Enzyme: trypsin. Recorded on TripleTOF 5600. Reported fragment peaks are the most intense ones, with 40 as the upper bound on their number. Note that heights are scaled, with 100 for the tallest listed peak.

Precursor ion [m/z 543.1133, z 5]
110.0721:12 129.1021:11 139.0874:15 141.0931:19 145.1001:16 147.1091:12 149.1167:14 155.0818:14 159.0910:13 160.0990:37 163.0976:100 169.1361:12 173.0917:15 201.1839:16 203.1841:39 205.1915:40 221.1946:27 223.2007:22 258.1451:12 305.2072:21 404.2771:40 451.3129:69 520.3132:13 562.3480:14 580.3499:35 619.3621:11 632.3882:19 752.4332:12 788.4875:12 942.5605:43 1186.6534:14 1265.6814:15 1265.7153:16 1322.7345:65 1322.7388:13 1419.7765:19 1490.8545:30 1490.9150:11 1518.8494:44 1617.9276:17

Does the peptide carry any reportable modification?
Yes, the following: an iTRAQ 8-plex tag on the N-terminus and an iTRAQ 8-plex tag on K21.

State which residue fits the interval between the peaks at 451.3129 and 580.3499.
Subtraction gives 129.0370, which matches the residue mass of glutamate (E) (129.0426).

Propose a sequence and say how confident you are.
[+304.2054]-VLDRPGPPEGPVVVSGVTAEK[+304.2054] (0.99)

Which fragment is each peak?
{"258.1451": "int(GVT)", "404.2771": "b1", "451.3129": "y1", "520.3132": "b7(2+)", "562.3480": "y2-H2O", "580.3499": "y2", "632.3882": "b3", "752.4332": "y4", "788.4875": "b4", "942.5605": "b6", "1265.7153": "b9", "1322.7388": "b10", "1419.7765": "b11", "1490.8545": "a12", "1518.8494": "b12", "1617.9276": "b13"}